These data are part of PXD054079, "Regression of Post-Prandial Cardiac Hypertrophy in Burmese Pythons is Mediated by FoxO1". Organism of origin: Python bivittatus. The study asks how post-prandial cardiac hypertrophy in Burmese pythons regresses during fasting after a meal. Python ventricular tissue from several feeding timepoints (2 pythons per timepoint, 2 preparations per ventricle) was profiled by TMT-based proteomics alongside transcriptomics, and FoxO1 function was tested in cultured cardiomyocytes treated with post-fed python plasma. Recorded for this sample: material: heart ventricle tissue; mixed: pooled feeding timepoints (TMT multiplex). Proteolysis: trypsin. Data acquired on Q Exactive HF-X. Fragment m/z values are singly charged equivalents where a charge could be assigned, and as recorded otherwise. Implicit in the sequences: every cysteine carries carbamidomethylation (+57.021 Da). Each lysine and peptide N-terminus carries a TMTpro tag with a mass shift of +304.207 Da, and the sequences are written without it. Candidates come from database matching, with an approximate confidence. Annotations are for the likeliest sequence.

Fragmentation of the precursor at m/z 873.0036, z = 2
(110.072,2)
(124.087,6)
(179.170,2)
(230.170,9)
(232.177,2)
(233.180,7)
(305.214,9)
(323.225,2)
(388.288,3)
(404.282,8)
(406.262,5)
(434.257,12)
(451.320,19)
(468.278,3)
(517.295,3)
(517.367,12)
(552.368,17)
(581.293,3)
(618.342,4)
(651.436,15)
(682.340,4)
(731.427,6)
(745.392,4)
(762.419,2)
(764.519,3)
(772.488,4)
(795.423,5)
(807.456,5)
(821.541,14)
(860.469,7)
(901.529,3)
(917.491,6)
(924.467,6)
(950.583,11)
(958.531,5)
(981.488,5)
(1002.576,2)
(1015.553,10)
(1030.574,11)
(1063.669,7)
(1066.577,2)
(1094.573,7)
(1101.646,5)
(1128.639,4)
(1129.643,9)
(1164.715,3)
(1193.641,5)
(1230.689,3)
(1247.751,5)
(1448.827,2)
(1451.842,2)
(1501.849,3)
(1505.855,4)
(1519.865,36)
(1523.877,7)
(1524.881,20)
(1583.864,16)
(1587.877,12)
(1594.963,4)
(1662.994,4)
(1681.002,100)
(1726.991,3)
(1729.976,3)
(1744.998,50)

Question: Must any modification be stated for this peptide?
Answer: The answer is yes: oxidation on M2.

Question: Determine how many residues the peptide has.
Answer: Peptide length = 10 residues.

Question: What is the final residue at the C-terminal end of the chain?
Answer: Lysine [K].

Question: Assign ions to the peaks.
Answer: y1 +K (451.320); y2 +T (552.368); y3 +V (651.436); y4 +I (764.519); y5 +G (821.541); y6 +E (950.583); y7 +I (1063.669); y8 +T (1164.715); b1 +E (434.257); b2 +M[Oxidation] (581.293); b3 +T (682.340); b4 +I (795.423); b5 +E (924.467); b6 +G (981.488); b7 +I (1094.573); b8 +V (1193.641); y9-CH4SO (1247.751); b2-CH4SO (517.295); b3-CH4SO (618.342); b4-CH4SO (731.427); b5-CH4SO (860.469); b6-CH4SO (917.491); b7-CH4SO (1030.574); b8-CH4SO (1129.643); b9-CH4SO (1230.689); a1 (406.262); a7 (1066.577); p (1744.998); tag ion (305.214)

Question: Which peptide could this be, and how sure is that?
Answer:
  EM[Oxidation]TIEGIVTK (near certain)

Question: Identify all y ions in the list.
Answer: y1, y2, y3, y4, y5, y6, y7 and y8.

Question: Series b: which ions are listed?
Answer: b1, b2, b3, b4, b5, b6, b7 and b8.